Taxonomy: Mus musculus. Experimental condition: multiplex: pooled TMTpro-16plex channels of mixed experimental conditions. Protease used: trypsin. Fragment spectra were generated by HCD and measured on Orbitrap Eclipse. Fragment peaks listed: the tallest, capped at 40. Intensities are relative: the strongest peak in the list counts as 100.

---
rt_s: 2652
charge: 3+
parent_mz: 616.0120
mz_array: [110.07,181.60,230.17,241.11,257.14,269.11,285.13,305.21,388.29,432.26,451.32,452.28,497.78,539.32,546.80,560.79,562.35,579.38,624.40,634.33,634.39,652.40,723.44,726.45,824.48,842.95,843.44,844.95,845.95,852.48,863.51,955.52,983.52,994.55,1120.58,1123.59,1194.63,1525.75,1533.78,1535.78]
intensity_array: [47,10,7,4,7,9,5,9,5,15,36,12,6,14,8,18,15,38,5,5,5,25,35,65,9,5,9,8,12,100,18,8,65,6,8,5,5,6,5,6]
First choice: [TMTpro]-FSLAEMHFQK[TMTpro]
Match confidence: 99%
Modified residues: a TMTpro tag on the N-terminus and a TMTpro tag on K10; Chemical formula: C73[13C]14H134N16[15N]4O21S; Calculated mass: 1845.0104 Da; Error: +2.0 ppm; Backbone bonds with an ion: 9 of 9; Source protein: Cell division cycle protein 27 homolog (Cdc27, A2A6Q5); Stretches of unproven order: none
Ions assigned: 110.07 immonium H, 241.11 MH-28 internal, 257.14 HF-28 internal, 269.11 MH internal, 285.13 HF internal, 305.21 intact tag, 432.26 y4(2+), 451.32 y1, 452.28 b1, 497.78 y5(2+), 539.32 b2, 560.79 b7(2+), 562.35 y2-17, 579.38 y2, 624.40 a3, 634.33 b8(2+), 634.39 b3-18, 652.40 b3, 723.44 b4, 726.45 y3, 824.48 a5, 852.48 b5, 863.51 y4, 955.52 a6, 983.52 b6, 994.55 y5, 1120.58 b7, 1123.59 y6, 1194.63 y7